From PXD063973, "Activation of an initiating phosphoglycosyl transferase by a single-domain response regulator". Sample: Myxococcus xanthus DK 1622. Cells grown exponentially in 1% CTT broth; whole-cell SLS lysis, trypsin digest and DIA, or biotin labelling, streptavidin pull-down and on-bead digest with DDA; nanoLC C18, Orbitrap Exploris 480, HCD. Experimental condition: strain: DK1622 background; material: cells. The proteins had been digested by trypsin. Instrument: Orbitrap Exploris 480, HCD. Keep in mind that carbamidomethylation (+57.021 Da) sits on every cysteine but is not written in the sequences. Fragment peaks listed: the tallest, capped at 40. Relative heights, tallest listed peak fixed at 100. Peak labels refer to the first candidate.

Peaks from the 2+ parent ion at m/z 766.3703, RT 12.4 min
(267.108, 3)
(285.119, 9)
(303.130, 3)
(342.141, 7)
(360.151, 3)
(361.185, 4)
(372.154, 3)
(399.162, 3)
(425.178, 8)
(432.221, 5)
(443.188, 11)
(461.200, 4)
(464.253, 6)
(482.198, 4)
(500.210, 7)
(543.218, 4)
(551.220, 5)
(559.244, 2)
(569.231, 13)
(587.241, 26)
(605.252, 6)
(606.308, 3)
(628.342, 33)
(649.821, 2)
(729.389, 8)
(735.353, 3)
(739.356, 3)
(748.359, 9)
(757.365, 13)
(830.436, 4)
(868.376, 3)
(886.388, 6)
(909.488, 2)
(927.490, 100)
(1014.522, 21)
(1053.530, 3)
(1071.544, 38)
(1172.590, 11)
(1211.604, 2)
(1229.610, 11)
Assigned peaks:
b4-H2O: 285.119
b4: 303.130
b5-H2O: 342.141
b5: 360.151
y3: 361.185
y4: 432.221
b6-H2O: 443.188
b6: 461.200
y9^2: 464.253
b7-H2O: 500.210
b8-H2O: 587.241
b8: 605.252
y13-H2O^2: 606.308
y6: 628.342
y14-H2O^2: 649.821
y7: 729.389
parent-H2O^2: 757.365
y8: 830.436
b11-H2O: 886.388
y9: 927.490
y10: 1014.522
y11-H2O: 1053.530
y11: 1071.544
y12: 1172.590
y13-H2O: 1211.604
y13: 1229.610
Best hit: GGTSGTGSPTTPVADAR (very strong, 99%)
Modified residues: none; Monoisotopic mass: 1530.7274 Da; Error: -0.9 ppm; Explained intensity: 84%; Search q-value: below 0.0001; Source protein: Serine/threonine protein kinase (MXAN_6183, Q1CZ59); Residues: 480-496; Protein's organism: Myxococcus xanthus; Residues whose order the peaks leave open: G1-S4, P12-V13, D15-R17